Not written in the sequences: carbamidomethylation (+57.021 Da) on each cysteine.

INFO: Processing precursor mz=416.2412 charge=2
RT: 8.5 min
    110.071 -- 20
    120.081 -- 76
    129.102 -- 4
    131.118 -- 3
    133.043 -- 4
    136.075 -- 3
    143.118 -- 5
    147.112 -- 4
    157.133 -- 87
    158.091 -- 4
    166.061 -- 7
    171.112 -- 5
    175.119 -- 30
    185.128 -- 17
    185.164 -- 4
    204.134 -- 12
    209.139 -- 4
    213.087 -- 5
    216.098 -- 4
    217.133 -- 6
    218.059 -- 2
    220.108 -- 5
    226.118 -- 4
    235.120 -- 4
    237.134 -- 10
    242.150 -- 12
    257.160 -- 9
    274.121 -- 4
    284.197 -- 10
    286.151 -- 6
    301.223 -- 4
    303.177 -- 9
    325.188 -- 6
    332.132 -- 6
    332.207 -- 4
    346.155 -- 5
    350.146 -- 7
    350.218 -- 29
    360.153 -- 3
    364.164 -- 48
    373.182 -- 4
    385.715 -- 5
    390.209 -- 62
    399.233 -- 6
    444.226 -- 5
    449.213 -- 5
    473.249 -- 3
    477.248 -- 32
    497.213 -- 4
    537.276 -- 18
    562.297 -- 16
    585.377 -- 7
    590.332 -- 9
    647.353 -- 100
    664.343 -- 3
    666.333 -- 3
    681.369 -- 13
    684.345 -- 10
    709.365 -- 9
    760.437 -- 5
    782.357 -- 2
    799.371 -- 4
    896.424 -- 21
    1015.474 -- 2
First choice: ALGLLCGK, probability 0.99
Modified residues: only the fixed ones
Elemental formula: C36H66N10O10S
Monoisotopic mass: 830.4684 Da
Matched intensity: 42%
Bond coverage: 7 of 7
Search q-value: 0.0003
Order taken from the database: none
Explained peaks:
    110.071 -- 20 unknown
    120.081 -- 76 unknown
    129.102 -- 4 y1-H2O
    131.118 -- 3 unknown
    133.043 -- 4 C(cam) immonium
    136.075 -- 3 unknown
    143.118 -- 5 unknown
    147.112 -- 4 y1
    157.133 -- 87 a2
    158.091 -- 4 unknown
    166.061 -- 7 unknown
    171.112 -- 5 unknown
    175.119 -- 30 unknown
    185.128 -- 17 b2
    185.164 -- 4 unknown
    204.134 -- 12 y2
    209.139 -- 4 unknown
    213.087 -- 5 unknown
    216.098 -- 4 unknown
    217.133 -- 6 unknown
    218.059 -- 2 unknown
    220.108 -- 5 unknown
    226.118 -- 4 unknown
    235.120 -- 4 unknown
    237.134 -- 10 unknown
    242.150 -- 12 b3
    257.160 -- 9 unknown
    274.121 -- 4 unknown
    284.197 -- 10 LGL internal
    286.151 -- 6 unknown
    301.223 -- 4 unknown
    303.177 -- 9 unknown
    325.188 -- 6 unknown
    332.132 -- 6 unknown
    332.207 -- 4 unknown
    346.155 -- 5 y3-H2O
    350.146 -- 7 unknown
    350.218 -- 29 unknown
    360.153 -- 3 unknown
    364.164 -- 48 y3
    373.182 -- 4 unknown
    385.715 -- 5 unknown
    390.209 -- 62 unknown
    399.233 -- 6 unknown
    444.226 -- 5 GLLC internal
    449.213 -- 5 unknown
    473.249 -- 3 unknown
    477.248 -- 32 y4
    497.213 -- 4 unknown
    537.276 -- 18 unknown
    562.297 -- 16 unknown
    585.377 -- 7 unknown
    590.332 -- 9 y5
    647.353 -- 100 y6
    664.343 -- 3 unknown
    666.333 -- 3 unknown
    681.369 -- 13 unknown
    684.345 -- 10 unknown
    709.365 -- 9 unknown
    760.437 -- 5 y7
    782.357 -- 2 unknown
    799.371 -- 4 unknown
    896.424 -- 21 unknown
    1015.474 -- 2 unknown

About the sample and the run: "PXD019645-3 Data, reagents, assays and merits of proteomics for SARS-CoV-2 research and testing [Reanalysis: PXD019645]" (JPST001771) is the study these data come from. Sample details: material: cells. The protease used was trypsin. MS/MS acquired on Orbitrap Fusion Lumos.